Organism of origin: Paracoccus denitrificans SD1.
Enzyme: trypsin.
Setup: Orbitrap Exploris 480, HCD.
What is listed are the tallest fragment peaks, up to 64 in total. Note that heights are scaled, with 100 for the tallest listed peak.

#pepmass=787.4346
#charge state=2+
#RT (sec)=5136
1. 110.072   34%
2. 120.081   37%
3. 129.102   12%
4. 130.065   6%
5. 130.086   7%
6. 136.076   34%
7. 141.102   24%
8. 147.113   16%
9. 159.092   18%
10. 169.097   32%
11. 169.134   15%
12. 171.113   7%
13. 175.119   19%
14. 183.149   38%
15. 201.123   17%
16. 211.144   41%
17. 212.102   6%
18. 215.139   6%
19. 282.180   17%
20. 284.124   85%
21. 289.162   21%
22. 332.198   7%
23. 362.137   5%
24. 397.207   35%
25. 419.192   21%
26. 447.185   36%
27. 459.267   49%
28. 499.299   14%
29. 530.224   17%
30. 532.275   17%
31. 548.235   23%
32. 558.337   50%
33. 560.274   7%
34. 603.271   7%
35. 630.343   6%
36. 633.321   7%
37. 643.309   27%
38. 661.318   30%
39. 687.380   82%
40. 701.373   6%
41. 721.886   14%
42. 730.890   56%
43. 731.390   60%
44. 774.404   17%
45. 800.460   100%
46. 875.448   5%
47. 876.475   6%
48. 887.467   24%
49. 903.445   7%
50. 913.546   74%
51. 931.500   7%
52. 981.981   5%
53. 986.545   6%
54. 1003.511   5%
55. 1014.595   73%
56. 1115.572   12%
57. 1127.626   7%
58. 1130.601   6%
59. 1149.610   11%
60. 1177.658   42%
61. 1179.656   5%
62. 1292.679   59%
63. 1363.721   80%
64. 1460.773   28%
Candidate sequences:
  IPADYTLLEVGLGGR | 99%
PTMs: none
Molecular formula: C71H116N18O22
Theoretical neutral mass: 1572.8512 Da
Backbone bonds with an ion: 12 of 14
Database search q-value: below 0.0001
Organism: Paracoccus denitrificans
Observed mass: 1572.855 Da
Order taken from the database: G11-L12
Interpreted peaks: 136.08 immonium Y | 141.10 internal-PA-CO | 169.10 internal-PA | 171.11 internal-GL | 175.12 y1 | 183.15 a2 | 211.14 b2 | 215.14 internal-TL | 282.18 b3 | 284.12 internal-PAD | 289.16 y3 | 397.21 b4 | 447.19 internal-PADY | 459.27 y5 | 532.28 a5 | 548.24 internal-PADYT | 558.34 y6 | 560.27 b5 | 633.32 a6 | 643.31 b6-H2O | 661.32 b6 | 687.38 y7 | 721.89 y14-H2O^2 | 730.89 y14^2 | 731.39 y14^2 iso1 | 774.40 b7 | 800.46 y8 | 913.55 y9 | 1014.60 y10 | 1177.66 y11 | 1292.68 y12 | 1363.72 y13 | 1460.77 y14